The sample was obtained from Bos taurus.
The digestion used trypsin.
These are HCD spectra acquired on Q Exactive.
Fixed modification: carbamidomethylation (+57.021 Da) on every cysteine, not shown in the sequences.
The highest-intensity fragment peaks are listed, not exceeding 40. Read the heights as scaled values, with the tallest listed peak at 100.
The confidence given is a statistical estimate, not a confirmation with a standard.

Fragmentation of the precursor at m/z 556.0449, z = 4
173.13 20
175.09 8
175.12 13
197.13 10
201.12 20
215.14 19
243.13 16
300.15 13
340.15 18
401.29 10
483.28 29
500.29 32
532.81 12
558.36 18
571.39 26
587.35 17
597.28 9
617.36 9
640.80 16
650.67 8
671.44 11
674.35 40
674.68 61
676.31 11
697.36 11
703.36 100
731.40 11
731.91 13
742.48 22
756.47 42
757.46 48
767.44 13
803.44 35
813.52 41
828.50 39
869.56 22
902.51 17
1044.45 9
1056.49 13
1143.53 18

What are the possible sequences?
LSAEQLRDDEVHAGLGELLR [high]

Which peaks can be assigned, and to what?
* 173.13 = a2
* 175.12 = y1
* 201.12 = b2
* 300.15 = int. LGE
* 401.29 = y3
* 483.28 = y9(2+)
* 532.81 = y10(2+)
* 587.35 = y5
* 650.67 = y17(3+)
* 674.35 = y18(3+)
* 674.68 = y18(3+)+i
* 703.36 = y19(3+)
* 757.46 = y7
* 828.50 = y8

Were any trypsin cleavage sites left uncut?
1, C-terminal to R7.

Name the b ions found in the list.
b2.

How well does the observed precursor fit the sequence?
Using the theoretical m/z of 556.0447, one obtains an error of +0.3 ppm.

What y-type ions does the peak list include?
y1, y3, y5, y7, y8, y9, y10, y17, y18 and y19.